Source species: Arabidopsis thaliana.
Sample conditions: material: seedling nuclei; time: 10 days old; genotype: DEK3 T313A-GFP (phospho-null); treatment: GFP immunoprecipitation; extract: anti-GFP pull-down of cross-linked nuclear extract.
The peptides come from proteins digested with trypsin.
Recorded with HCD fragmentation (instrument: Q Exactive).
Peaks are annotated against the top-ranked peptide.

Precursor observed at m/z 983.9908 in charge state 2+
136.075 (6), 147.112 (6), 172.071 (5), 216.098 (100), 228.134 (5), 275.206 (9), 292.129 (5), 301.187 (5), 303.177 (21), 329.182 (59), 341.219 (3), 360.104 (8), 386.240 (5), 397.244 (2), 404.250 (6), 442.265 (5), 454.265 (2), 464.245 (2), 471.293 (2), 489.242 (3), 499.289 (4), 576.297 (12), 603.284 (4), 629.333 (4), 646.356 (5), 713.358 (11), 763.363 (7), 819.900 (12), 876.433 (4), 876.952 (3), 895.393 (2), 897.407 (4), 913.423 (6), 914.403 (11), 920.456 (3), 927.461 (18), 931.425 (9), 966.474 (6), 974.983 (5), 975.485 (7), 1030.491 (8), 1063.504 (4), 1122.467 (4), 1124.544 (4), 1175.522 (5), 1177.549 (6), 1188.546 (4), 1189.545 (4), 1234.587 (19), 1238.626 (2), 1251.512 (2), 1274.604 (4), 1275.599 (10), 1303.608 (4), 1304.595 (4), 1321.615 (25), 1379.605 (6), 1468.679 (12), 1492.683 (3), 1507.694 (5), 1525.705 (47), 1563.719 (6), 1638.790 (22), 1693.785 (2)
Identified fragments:
mz,ion
147.112,y1 +K
275.206,y2 +K
404.250,y3 +E
576.297,y5 +GD
713.358,y6 +H
931.425,y7 +W(+31.99)
1030.491,y8 +V
1234.587,y10 +GF
1321.615,y11 +S
1468.679,y12 +F
1525.705,y13 +G
763.363,y13^2+
1638.790,y14 +L
819.900,y14^2+
876.433,y15^2+ +I
216.098,b2 +TN
329.182,b3 +I
442.265,b4 +L
499.289,b5 +G
646.356,b6 +F
1563.719,b14
386.240,y3-18
913.423,y7-18
914.403,y7-17
1303.608,y11-18
1304.595,y11-17
1507.694,y13-18
629.333,b6-17
920.456,b9-17
301.187,a3
471.293,a5
974.983,precursor-18^2+
228.134,internal NI
292.129,internal GFS
341.219,internal NIL
975.485,precursor-18^2+ isotope
Proposed peptides:
#1 TNILGFSGFVW(+31.99)HGDEKK: 90%
Chemical formula: C90H131N23O27
Theoretical neutral mass: 1965.9585 Da
Precursor mass error: +4.4 ppm
Intensity explained: 76%
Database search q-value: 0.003
Measured neutral mass: 1965.967 Da